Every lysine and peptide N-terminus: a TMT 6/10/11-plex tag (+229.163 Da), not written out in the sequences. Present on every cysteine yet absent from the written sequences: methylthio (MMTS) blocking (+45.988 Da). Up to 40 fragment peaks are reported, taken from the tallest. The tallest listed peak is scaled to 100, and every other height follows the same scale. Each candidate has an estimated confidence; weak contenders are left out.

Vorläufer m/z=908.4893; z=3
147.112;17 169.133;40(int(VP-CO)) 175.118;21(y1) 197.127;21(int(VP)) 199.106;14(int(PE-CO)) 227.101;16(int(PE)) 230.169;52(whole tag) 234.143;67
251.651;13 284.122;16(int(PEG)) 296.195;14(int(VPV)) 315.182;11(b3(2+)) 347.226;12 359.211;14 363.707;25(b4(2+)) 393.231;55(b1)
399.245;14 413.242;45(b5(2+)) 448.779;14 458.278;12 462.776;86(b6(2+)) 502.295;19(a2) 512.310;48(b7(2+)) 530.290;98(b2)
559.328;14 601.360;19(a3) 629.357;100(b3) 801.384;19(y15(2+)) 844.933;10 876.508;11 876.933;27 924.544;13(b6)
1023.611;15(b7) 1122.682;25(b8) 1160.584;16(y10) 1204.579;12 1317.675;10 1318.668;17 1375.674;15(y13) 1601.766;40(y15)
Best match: YHVPVVVVPEGSASDTQEQAILR [confident, 99%]
Modified residues: only the fixed ones
Monoisotopic mass: 2722.4493 Da
Precursor mass error: -1.2 ppm
Explained intensity: 76%
Protein: Dolichyl-diphosphooligosaccharide--protein glycosyltransferase subunit 2 (Rpn2, P25235)

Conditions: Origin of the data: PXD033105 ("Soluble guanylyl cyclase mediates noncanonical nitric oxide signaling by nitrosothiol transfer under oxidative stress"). Organisms in this study: Mus musculus and Rattus norvegicus. Proteolysis: trypsin. Instrument = Q Exactive HF.